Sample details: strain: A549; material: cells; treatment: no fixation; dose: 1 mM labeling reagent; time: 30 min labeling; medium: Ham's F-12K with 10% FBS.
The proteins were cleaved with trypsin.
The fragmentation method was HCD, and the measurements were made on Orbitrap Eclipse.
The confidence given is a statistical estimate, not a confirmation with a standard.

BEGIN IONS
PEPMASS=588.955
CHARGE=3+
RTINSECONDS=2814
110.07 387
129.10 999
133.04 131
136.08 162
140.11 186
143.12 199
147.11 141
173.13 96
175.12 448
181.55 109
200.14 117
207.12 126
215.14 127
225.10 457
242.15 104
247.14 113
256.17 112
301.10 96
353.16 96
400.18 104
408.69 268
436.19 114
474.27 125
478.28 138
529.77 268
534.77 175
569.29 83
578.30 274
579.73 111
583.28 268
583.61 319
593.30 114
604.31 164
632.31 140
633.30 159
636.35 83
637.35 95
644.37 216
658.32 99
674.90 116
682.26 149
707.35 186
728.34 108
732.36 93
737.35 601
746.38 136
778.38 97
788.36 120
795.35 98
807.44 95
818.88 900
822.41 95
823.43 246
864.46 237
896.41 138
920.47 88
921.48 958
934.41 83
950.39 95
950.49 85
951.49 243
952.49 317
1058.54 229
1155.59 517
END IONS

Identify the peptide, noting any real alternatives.
KYGTC[+57.0215]PHGGYGLGLER
Reliability: 0.99

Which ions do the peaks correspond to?
110.07 = imm H | 133.04 = imm C(cam) | 136.08 = imm Y | 175.12 = y1 | 474.27 = y4 | 529.77 = y10(2+) | 569.29 = y11-H2O(2+) | 578.30 = y11(2+) | 583.28 = precursor-NH3(3+) | 583.61 = precursor-NH3(3+) 13C | 644.37 = y6 | 658.32 = y12(2+) | 728.34 = y14-H2O(2+) | 737.35 = y14(2+) | 807.44 = y7 | 818.88 = y15(2+) | 864.46 = y8 | 921.48 = y9 | 1058.54 = y10 | 1155.59 = y11

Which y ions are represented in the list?
y1, y4, y6, y7, y8, y9, y10, y11, y12, y14 and y15.

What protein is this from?
Asparagine--tRNA ligase, cytoplasmic (NARS1, O43776, Homo sapiens), residues 507 to 522.